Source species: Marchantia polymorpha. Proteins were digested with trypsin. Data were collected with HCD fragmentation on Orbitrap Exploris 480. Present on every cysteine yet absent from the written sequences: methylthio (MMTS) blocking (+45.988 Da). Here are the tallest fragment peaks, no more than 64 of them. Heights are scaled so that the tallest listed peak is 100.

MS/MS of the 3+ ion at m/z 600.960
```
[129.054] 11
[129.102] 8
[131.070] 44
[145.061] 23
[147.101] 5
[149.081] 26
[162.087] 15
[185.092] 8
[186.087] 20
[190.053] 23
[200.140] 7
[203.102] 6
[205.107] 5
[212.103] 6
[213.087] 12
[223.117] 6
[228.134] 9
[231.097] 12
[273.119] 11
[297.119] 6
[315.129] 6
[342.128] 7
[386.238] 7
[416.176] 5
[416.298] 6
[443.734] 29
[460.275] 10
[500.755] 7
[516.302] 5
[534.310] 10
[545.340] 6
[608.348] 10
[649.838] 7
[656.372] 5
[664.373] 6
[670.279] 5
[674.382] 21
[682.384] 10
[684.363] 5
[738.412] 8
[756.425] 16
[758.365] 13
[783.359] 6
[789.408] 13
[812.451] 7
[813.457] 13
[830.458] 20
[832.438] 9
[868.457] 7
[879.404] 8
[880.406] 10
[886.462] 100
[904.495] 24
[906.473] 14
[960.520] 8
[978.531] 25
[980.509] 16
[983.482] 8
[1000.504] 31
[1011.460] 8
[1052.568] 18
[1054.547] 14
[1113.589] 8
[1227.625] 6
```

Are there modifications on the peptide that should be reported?
No reportable modification.

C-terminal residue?
Residue: lysine (K).

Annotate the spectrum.
  886.462 y7+
  1000.504 y8+
  443.734 y7++
  145.061 b2+
  674.382 y5+
  789.408 y6+
  273.119 b3+
  129.102 y1-H2O+
  1113.589 y9+
  983.482 y8-NH3+
  868.457 y7-H2O+
  342.128 int(PDE)
  200.140 y3-NH3++
  649.838 y11++
  500.755 y8++
  545.340 y4+
  297.119 int(EAN-H2O)
  315.129 int(EAN)
  416.298 y3+
  1227.625 y10+
  783.359 b8-H2O+
  656.372 y5-H2O+
  416.176 int(GQTE)
  670.279 b7-H2O+

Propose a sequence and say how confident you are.
#1 SGQTEANLNPDEELRK 0.99